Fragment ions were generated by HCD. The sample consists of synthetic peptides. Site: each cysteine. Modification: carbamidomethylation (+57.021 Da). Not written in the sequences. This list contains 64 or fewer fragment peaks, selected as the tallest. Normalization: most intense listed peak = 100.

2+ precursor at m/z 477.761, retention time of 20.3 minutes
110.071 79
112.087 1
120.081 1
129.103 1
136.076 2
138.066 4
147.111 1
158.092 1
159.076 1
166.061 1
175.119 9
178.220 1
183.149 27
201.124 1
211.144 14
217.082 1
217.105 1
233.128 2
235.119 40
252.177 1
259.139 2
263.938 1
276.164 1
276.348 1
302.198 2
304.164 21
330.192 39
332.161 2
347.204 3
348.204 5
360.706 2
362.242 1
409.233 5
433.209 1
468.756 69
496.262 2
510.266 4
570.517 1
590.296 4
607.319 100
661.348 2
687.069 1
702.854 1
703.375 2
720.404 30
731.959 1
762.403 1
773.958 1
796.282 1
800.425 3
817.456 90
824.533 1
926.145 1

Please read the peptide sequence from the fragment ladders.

A neutral mass of 953.507 Da follows from the precursor at m/z 477.761 with charge 2+.

y ions: C-terminus first, starting mass water plus a proton (19.018):
y1 175.119: +156.101 = R
y2 276.164: +101.045 = T
y3 347.204: +71.040 = A
y4 510.266: +163.062 = Y
y5 607.319: +97.053 = P
y6 720.404: +113.085 = L/I
y7 817.456: +97.052 = P
What is left from the last y ion to MH+: 137.06 = H

b series | from N-terminus | start H+ (1.007):
b2 235.119: +234.112 = maybe A + Y, or F + S, or H + P; order not shown
b3 348.204: +113.085 = L/I

The peptide HPLPYATR is the match, with a theoretical mass of 953.508 Da. Caveat: nothing in these steps tells L from I.

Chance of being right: 99%
Ions assigned: y5 at 607.319; y7 at 817.456; immonium H at 110.071; parent-H2O^2 at 468.756; b2 at 235.119; b3-H2O at 330.192; y6 at 720.404; int(PL-CO) at 183.149; y5^2 at 304.164; int(PL) at 211.144; y1 at 175.119; b3 at 348.204; y7^2 at 409.233; y5-NH3 at 590.296; y4 at 510.266; y7-NH3 at 800.425; y3 at 347.204; y6^2 at 360.706; b6-H2O at 661.348; int(PYA) at 332.161; immonium Y at 136.076; y6-NH3 at 703.375; y2-NH3 at 259.139; y1-NH3 at 158.092; y2 at 276.164; immonium R-NH3 at 112.087; int(PYAT) at 433.209; b2-H2O at 217.105